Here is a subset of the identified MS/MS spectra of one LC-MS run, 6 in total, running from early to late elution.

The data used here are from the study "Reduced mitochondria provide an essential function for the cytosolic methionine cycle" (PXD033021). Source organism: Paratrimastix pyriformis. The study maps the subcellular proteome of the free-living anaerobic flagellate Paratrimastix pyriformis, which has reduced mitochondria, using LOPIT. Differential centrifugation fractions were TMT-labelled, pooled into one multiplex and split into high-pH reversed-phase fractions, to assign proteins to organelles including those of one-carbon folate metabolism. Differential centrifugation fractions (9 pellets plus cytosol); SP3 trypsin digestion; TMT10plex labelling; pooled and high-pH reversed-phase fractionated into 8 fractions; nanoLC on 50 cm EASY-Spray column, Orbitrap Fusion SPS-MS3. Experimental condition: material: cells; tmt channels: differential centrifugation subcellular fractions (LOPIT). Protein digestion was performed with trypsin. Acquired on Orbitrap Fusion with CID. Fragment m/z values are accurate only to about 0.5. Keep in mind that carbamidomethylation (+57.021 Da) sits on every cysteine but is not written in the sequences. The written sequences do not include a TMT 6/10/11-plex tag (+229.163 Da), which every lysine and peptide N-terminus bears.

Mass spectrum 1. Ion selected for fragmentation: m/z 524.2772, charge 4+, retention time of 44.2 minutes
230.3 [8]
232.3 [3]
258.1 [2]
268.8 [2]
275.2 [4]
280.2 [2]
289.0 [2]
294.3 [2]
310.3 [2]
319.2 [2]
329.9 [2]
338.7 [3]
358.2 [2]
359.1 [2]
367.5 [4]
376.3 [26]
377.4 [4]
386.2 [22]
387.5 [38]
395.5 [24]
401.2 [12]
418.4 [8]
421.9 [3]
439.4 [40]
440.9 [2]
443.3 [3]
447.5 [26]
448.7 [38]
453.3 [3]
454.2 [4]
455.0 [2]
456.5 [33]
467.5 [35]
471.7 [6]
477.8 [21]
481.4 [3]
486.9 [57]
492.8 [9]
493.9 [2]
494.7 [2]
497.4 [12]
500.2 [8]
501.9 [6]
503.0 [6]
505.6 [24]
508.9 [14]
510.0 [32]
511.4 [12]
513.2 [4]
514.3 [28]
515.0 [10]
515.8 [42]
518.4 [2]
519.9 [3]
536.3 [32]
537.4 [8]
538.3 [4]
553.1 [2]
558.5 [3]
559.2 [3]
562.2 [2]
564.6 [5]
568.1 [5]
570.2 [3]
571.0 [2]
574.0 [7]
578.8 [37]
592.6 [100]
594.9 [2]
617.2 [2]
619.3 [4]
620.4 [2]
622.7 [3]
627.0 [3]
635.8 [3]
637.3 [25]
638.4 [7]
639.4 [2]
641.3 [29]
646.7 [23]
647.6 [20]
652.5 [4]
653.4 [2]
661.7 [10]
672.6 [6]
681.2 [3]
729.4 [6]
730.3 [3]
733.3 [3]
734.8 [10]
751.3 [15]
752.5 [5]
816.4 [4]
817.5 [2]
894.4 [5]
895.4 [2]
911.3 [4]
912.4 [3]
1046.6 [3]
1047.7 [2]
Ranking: {"KADCIHCNTCK": 0.99}
PTMs: only the fixed ones
Chemical formula: C78[13C]12H151N22[15N]3O25S3
Calculated monoisotopic mass: 2093.0789 Da
Measured neutral mass: 2093.080 Da
Fragment matches: 376.3 = y1+, 377.4 = y1+ isotope, 387.5 = b3++, 395.5 = b6+++, 447.5 = y5-H2O++, 448.7 = b7+++, 456.5 = y5++, 467.5 = b4++, 486.9 = b8+++, 515.0 = b5-H2O++, 536.3 = y2+, 537.4 = y2+ isotope, 592.6 = b6++, 637.3 = y3+, 638.4 = y3+ isotope, 661.7 = y8++, 729.4 = b8++, 751.3 = y4+, 752.5 = y4+ isotope, 911.3 = y5+, 912.4 = y5+ isotope, 1046.6 = b5+, 1047.7 = b5+ isotope

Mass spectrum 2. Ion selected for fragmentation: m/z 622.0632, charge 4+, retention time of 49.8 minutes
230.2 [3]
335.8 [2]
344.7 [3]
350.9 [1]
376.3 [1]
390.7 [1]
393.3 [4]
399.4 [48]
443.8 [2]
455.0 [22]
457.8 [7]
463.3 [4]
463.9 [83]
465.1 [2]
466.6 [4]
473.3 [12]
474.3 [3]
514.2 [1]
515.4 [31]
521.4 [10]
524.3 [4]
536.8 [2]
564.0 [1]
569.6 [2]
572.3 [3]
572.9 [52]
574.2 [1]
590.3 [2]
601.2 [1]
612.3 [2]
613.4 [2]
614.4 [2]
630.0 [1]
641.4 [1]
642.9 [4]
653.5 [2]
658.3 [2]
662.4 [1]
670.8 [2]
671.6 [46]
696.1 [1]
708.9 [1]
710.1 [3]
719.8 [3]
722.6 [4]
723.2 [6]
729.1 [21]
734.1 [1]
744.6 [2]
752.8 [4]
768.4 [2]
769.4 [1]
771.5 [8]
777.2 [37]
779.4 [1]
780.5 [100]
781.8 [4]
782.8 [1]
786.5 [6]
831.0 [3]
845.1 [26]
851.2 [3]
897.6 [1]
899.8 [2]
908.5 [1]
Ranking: {"GIGGRDEDDGGGEDEPARPK": 0.99}
PTMs: only the fixed ones
Chemical formula: C96[13C]8H167N29[15N]2O39
Calculated monoisotopic mass: 2484.2247 Da
Measured neutral mass: 2484.224 Da
Fragment matches: 335.8 = b5++, 393.3 = b6++, 399.4 = y5++, 457.8 = b7++, 463.9 = y6++, 473.3 = y2+, 474.3 = y2+ isotope, 515.4 = b8++, 521.4 = y7++, 572.9 = b9++, 614.4 = y9++, 642.9 = y10++, 671.6 = y11++, 729.1 = y12++, 780.5 = b14++, 786.5 = y13++, 845.1 = b15++, 851.2 = y14++

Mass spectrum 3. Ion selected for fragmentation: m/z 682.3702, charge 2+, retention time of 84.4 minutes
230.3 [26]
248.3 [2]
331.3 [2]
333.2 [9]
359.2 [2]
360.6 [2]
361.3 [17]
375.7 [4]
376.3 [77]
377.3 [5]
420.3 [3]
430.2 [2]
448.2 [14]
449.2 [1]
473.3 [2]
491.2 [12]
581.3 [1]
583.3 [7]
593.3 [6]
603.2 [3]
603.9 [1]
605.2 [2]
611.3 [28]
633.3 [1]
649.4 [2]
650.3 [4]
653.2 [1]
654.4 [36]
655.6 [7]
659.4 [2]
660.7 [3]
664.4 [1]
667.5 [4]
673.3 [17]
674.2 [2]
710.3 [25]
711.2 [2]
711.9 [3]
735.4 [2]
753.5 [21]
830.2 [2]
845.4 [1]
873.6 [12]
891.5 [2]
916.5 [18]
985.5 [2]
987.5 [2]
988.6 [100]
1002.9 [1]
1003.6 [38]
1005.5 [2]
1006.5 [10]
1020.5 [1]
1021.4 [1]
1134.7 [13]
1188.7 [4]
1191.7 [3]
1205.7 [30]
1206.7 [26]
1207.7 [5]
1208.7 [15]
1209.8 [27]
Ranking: {"MSYVYDK": 0.99}
PTMs: only the fixed ones
Chemical formula: C57[13C]8H100N10[15N]2O17S
Calculated monoisotopic mass: 1362.7259 Da
Measured neutral mass: 1362.726 Da
Fragment matches: 333.2 = a1+, 359.2 = y1-NH3+, 361.3 = b1+, 376.3 = y1+, 420.3 = a2+, 448.2 = b2+, 449.2 = b2+ isotope, 491.2 = y2+, 583.3 = a3+, 593.3 = b3-H2O+, 611.3 = b3+, 654.4 = y3+, 673.3 = precursor-H2O++, 710.3 = b4+, 711.2 = b4+ isotope, 753.5 = y4+, 873.6 = b5+, 916.5 = y5+, 988.6 = b6+, 1003.6 = y6+

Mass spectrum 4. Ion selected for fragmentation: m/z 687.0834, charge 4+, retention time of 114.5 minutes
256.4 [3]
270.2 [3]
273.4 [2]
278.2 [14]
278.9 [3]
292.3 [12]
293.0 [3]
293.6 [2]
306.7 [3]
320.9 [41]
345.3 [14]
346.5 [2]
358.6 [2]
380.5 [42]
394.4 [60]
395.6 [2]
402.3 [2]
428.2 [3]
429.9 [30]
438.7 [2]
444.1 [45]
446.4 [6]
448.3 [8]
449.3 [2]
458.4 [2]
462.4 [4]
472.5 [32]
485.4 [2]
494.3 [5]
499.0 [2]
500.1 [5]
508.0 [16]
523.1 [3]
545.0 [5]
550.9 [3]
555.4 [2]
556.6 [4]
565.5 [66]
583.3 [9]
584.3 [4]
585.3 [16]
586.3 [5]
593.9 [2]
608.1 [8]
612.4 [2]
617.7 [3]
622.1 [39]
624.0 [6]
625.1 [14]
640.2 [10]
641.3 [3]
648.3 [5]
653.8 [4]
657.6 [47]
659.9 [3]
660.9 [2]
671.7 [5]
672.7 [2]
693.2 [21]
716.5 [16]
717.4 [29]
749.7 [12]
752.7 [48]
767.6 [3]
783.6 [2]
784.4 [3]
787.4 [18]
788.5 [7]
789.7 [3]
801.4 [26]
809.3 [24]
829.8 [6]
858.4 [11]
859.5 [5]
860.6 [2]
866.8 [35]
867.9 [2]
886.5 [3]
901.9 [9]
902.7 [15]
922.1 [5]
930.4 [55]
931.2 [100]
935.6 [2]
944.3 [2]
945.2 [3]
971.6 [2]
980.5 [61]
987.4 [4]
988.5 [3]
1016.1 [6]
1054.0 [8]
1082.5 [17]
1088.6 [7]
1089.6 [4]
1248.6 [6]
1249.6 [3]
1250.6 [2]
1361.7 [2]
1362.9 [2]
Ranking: {"DTHGFVGADLAALCTEAAMHCIR": 0.99}
PTMs: only the fixed ones
Chemical formula: C113[13C]4H186N33[15N]O36S3
Calculated monoisotopic mass: 2744.3036 Da
Measured neutral mass: 2744.304 Da
Fragment matches: 270.2 = y2-H2O+, 292.3 = b3++, 320.9 = b4++, 345.3 = b1+, 394.4 = b5++ or y6++, 428.2 = b2-H2O+, 429.9 = y7++, 444.1 = b6++, 446.4 = b2+, 448.3 = y3+, 449.3 = y3+ isotope, 472.5 = b7++, 508.0 = b8++, 565.5 = b9++, 583.3 = b3+, 584.3 = b3+ isotope, 585.3 = y4+, 586.3 = y4+ isotope, 622.1 = b10++, 625.1 = y10++, 640.2 = b4+, 641.3 = b4+ isotope, 657.6 = b11++, 693.2 = b12++, 716.5 = y5+, 749.7 = b13++, 752.7 = y13++, 787.4 = y6+ or b5+, 801.4 = y22+++, 809.3 = y14++, 858.4 = y7+, 859.5 = y7+ isotope, 866.8 = y15++, 886.5 = b6+, 901.9 = y16++, 930.4 = y17++, 987.4 = y8+, 988.5 = y8+ isotope, 1082.5 = y20++, 1088.6 = y9+, 1089.6 = y9+ isotope, 1248.6 = y10+, 1249.6 = y10+ isotope, 1361.7 = y11+

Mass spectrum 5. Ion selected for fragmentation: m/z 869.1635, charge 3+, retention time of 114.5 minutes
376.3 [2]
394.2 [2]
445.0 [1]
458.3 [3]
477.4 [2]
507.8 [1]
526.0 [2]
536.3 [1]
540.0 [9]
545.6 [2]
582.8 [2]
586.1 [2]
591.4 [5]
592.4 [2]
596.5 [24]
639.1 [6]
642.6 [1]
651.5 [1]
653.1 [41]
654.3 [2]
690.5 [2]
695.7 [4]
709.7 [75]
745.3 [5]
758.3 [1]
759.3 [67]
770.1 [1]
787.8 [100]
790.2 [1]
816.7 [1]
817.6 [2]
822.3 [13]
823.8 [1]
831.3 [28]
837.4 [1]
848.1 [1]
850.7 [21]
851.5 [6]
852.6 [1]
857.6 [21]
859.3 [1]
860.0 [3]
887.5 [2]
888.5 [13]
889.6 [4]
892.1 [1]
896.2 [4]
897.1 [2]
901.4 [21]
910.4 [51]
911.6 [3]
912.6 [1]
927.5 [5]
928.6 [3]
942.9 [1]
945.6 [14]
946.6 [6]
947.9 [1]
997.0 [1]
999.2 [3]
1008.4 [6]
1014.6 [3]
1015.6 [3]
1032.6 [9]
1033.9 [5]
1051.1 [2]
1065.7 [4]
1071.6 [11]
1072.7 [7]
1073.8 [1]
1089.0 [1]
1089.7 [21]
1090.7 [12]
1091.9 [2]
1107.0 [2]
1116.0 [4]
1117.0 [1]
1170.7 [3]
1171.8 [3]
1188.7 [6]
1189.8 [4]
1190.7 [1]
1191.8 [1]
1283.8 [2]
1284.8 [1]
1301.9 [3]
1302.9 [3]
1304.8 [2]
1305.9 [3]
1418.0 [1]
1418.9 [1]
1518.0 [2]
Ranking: {"NIYTHGYLILVGSGTPVNTK": 0.99}
PTMs: only the fixed ones
Chemical formula: C114[13C]8H195N27[15N]2O33
Calculated monoisotopic mass: 2604.4681 Da
Measured neutral mass: 2604.469 Da
Fragment matches: 376.3 = y1+, 458.3 = b6++, 477.4 = y2+, 540.0 = b7++, 591.4 = y3+, 592.4 = y3+ isotope, 596.5 = b8++, 653.1 = b9++, 709.7 = b10++, 759.3 = b11++, 787.8 = b12++, 822.3 = b13-H2O++, 831.3 = b13++, 850.7 = b14-H2O++, 887.5 = a6+, 888.5 = y6+, 889.6 = y6+ isotope, 901.4 = b15-H2O++ or b15-NH3++, 910.4 = b15++, 927.5 = y7-H2O+, 945.6 = y7+, 946.6 = y7+ isotope, 999.2 = b17-H2O++, 1014.6 = y8-H2O+, 1032.6 = y8+, 1071.6 = y9-H2O+, 1089.7 = y9+, 1090.7 = y9+ isotope, 1170.7 = y10-H2O+, 1188.7 = y10+, 1189.8 = y10+ isotope, 1301.9 = y11+, 1302.9 = y11+ isotope, 1304.8 = b9+

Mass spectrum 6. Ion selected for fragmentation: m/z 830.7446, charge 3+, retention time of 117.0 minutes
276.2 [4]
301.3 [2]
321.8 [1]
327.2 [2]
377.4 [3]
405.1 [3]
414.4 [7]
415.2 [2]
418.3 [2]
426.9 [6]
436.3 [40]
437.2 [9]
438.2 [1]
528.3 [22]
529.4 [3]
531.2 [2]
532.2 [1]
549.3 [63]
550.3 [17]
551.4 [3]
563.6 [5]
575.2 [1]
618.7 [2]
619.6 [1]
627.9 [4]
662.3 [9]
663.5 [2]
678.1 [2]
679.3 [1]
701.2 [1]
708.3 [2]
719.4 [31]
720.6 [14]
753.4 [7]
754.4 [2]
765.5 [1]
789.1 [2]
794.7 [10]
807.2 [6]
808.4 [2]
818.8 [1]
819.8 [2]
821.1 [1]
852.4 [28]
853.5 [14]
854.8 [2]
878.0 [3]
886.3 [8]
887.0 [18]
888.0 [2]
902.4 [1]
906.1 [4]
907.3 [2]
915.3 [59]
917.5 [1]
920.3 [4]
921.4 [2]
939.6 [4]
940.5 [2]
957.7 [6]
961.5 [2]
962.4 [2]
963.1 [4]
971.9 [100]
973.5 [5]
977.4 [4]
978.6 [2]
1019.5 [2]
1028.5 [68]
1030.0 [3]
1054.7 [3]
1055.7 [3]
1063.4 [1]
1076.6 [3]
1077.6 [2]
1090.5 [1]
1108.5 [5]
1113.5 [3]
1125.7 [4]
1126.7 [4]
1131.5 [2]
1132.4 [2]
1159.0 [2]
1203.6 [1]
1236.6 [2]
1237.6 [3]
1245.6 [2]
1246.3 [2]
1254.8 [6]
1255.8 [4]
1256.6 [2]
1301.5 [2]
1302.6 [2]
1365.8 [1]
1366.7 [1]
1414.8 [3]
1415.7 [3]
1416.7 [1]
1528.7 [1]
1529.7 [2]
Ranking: {"AINPQVSDAECDELGIICTR": 0.99}
PTMs: only the fixed ones
Chemical formula: C100[13C]4H173N28[15N]O37S2
Calculated monoisotopic mass: 2489.2093 Da
Measured neutral mass: 2489.212 Da
Fragment matches: 276.2 = y2+, 414.4 = b2+, 415.2 = b2+ isotope, 436.3 = y3+, 437.2 = y3+ isotope, 528.3 = b3+, 529.4 = b3+ isotope, 549.3 = y4+, 550.3 = y4+ isotope, 627.9 = b10++, 662.3 = y5+, 663.5 = y5+ isotope, 719.4 = y6+, 720.6 = y6+ isotope, 753.4 = b5+, 754.4 = b5+ isotope, 852.4 = b6+, 853.5 = b6+ isotope, 915.3 = b15++, 939.6 = b7+, 940.5 = b7+ isotope, 961.5 = y8+, 971.9 = b16++, 1028.5 = b17++, 1054.7 = b8+, 1076.6 = y9+, 1077.6 = y9+ isotope, 1125.7 = b9+, 1254.8 = b10+, 1255.8 = b10+ isotope, 1414.8 = b11+, 1415.7 = b11+ isotope